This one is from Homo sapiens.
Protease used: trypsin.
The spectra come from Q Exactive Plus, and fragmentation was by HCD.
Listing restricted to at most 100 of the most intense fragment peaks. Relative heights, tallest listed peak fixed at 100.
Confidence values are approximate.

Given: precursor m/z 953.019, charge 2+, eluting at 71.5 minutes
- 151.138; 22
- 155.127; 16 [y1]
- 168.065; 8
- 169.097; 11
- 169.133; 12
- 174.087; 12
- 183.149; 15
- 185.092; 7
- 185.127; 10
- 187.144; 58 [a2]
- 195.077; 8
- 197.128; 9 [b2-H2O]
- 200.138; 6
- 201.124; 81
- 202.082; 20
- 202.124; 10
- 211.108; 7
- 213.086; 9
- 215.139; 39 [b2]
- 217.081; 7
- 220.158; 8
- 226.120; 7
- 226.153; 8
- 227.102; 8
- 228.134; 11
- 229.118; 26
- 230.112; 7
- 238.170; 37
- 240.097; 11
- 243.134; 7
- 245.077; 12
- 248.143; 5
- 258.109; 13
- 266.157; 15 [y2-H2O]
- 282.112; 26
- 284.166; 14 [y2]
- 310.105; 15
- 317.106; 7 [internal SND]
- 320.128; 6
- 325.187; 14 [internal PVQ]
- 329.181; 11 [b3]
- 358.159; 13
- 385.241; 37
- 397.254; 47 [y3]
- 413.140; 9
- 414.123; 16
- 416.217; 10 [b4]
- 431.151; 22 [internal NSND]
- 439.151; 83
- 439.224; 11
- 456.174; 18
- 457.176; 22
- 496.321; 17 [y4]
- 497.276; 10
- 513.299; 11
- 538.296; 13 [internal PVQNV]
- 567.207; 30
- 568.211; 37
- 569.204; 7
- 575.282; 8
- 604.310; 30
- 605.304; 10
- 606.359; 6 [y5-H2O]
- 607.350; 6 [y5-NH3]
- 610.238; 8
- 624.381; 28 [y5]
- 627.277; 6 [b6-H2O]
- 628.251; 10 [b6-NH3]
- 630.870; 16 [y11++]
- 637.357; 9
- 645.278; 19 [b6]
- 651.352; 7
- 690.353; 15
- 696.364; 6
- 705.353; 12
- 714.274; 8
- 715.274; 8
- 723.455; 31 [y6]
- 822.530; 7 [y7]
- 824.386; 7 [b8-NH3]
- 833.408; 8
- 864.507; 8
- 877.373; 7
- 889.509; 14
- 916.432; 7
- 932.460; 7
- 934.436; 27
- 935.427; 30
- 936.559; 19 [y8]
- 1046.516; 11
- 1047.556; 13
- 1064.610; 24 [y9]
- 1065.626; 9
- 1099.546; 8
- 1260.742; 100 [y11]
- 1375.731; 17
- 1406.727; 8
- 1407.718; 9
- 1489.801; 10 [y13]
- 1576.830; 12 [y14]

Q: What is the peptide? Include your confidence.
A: TLNSNDPVQNVVQVLEK[+8.0142]
Estimated confidence: high, 99%

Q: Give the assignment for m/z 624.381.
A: For m/z 624.381, the assignment is y5: the last 5 residues (QVLEK), charge 1+.

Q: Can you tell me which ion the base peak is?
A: m/z 1260.742 is labelled y11, which refers to the last 11 residues (PVQNVVQVLEK), charge 1+.

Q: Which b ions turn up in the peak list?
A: b2, b3, b4 and b6.

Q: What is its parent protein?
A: Kinesin-like protein KIF13A (KIF13A, Q9H1H9), residues 591 to 607.